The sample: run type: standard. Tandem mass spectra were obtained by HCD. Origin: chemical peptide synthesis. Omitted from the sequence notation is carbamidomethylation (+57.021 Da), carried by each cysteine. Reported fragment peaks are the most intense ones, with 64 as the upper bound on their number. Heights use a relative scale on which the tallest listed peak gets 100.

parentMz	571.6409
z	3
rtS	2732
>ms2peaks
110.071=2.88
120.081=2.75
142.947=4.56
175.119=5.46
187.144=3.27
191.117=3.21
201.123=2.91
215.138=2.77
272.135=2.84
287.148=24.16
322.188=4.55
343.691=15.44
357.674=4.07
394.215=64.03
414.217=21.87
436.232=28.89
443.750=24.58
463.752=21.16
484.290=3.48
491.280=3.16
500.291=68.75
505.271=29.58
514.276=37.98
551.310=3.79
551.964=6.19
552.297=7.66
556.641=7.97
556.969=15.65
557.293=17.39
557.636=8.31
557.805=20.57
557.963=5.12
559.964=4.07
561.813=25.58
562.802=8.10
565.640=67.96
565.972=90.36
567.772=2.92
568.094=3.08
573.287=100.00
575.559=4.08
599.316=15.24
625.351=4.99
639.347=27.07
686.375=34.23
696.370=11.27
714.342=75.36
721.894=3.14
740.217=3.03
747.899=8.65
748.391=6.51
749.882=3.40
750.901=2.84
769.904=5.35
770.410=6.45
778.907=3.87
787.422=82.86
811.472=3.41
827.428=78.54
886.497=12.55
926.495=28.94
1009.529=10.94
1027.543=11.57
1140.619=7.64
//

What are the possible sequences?
RDVLDDLVTLHNFR
Probability correct: 0.99
Not ruled out: none in contention

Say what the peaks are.
y4 at 573.287; prec-NH3³⁺ at 565.972; y6 at 787.422; b7 at 827.428; b6 at 714.342; y8²⁺ at 500.291; prec-H2O³⁺ at 565.640; y6²⁺ at 394.215; b9²⁺ at 514.276; y5 at 686.375; b9-H2O²⁺ at 505.271; b8 at 926.495; y3 at 436.232; b11²⁺ at 639.347; b10-H2O²⁺ at 561.813; y7²⁺ at 443.750; y4²⁺ at 287.148; b7²⁺ at 414.217; b8²⁺ at 463.752; y9²⁺ at 557.805; y5²⁺ at 343.691; b5 at 599.316; y7 at 886.497; b9 at 1027.543; b12²⁺ at 696.370; b9-H2O at 1009.529; b10 at 1140.619; b13²⁺ iso1 at 770.410; y1 at 175.119; b13²⁺ at 769.904; y2 at 322.188; b6²⁺ at 357.674; y13²⁺ at 778.907; b4 at 484.290; TL-CO internal at 187.144; VT internal at 201.123; H immonium at 110.071; b2 at 272.135; TL internal at 215.138; F immonium at 120.081

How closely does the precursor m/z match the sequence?
The calculated m/z is 571.6408, so the error is +0.2 ppm.

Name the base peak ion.
That's y4 at m/z 573.287, in other words the last 4 residues (HNFR), charge 1+.

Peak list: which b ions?
b2, b4, b5, b6, b7, b8, b9, b10, b11, b12 and b13.